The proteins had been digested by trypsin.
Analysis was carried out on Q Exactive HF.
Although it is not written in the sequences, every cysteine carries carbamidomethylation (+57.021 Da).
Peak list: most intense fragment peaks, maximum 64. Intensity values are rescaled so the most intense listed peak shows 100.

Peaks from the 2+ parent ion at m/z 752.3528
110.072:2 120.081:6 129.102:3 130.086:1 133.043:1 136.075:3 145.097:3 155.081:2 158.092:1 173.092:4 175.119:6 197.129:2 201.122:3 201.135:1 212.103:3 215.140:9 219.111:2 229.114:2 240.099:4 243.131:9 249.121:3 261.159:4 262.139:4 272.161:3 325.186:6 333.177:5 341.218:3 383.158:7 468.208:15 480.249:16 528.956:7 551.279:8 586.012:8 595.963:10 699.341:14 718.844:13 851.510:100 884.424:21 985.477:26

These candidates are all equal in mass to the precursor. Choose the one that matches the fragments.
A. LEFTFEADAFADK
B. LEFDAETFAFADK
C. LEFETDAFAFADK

LEFETDAFAFADK (C).

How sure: 99%
Assignments: 262.139 = y2 | 333.177 = y3 | 480.249 = y4 | 551.279 = y5 | 884.424 = y8 | 985.477 = y9 | 243.131 = b2 | 129.102 = y1-H2O | 130.086 = y1-NH3 | 215.140 = a2 | 120.081 = imm(F)